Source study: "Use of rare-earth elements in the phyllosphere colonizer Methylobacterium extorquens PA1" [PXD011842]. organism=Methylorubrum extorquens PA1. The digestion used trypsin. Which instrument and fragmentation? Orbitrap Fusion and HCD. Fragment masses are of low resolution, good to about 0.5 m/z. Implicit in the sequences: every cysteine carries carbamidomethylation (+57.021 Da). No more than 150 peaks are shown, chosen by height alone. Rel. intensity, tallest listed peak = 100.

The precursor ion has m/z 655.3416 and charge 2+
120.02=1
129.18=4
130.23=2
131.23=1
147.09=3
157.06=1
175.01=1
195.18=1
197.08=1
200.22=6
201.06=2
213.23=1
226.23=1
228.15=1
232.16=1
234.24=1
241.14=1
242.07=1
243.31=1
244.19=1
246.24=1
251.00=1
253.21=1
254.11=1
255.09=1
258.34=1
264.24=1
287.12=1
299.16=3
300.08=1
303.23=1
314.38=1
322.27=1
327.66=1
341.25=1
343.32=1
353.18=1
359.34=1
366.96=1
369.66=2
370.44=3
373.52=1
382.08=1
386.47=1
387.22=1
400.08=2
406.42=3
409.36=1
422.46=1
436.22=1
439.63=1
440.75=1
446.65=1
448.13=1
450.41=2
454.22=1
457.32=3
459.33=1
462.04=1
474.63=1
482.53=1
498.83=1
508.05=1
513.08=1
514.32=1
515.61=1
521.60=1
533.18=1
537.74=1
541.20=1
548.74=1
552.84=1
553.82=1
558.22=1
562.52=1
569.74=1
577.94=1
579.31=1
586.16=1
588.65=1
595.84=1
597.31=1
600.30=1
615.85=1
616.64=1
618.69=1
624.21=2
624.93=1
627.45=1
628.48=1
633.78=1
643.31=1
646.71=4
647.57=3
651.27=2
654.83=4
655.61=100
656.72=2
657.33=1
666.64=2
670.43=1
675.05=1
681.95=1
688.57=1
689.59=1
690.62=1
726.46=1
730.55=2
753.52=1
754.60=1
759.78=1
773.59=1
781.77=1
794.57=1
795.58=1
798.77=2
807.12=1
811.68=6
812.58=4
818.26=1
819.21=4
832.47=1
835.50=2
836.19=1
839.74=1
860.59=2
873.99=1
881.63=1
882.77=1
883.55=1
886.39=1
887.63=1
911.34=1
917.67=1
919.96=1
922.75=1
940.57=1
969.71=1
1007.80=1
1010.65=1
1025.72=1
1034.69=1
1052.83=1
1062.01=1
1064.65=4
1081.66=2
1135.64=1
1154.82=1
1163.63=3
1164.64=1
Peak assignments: 120.02 (F immonium); 129.18 (y1-18); 147.09 (y1); 241.14 (b2-17); 246.24 (y2); 258.34 (b2); 303.23 (y3); 450.41 (y4); 533.18 (b10^2); 562.52 (y5-17); 579.31 (y5); 646.71 (precursor-18^2); 860.59 (b8); 1064.65 (b10); 1163.63 (b11); 1164.64 (b11 M+1)
Call: TRSGIESEFGVK
Assignment confidence: 99%
Mods: none
Chemical formula: C56H92N16O20
Error: +1.0 ppm
Explained intensity: 10%
Measured neutral mass: 1308.669 Da
Residues the ladder does not order: T1-R2, S3-S7